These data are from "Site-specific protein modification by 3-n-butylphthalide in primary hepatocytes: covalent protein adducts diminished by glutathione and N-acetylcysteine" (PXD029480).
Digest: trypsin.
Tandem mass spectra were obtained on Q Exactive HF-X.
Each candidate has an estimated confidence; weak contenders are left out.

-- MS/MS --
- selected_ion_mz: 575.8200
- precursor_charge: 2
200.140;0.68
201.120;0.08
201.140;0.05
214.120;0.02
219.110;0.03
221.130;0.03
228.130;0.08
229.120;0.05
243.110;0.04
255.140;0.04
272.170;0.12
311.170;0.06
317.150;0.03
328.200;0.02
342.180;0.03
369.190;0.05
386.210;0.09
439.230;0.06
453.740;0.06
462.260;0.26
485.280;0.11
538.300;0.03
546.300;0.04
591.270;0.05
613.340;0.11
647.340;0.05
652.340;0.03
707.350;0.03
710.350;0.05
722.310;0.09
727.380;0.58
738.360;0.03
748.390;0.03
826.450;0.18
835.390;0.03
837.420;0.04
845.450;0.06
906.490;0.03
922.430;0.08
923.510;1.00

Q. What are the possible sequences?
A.
  NIPVNQVNPR: 99%

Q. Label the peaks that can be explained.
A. a2 at 200.14; b2 at 228.13; internal NQ at 243.11; y2 at 272.17; internal PVN at 311.17; y3-NH3 at 369.19; y3 at 386.21; internal PVNQ at 439.23; y8-NH3^2 at 453.74; y8^2 at 462.26; y4 at 485.28; b5 at 538.30; y5 at 613.34; internal PVNQVN at 652.34; y6-NH3 at 710.35; y6 at 727.38; b7-NH3 at 748.39; y7 at 826.45; y8-NH3 at 906.49; y8 at 923.51

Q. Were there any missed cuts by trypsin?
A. Missed sites: 0.

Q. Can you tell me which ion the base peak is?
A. That peak, m/z 923.510, is y8: the last 8 residues (PVNQVNPR), charge 1+.

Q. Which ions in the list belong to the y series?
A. y2, y3, y4, y5, y6, y7 and y8.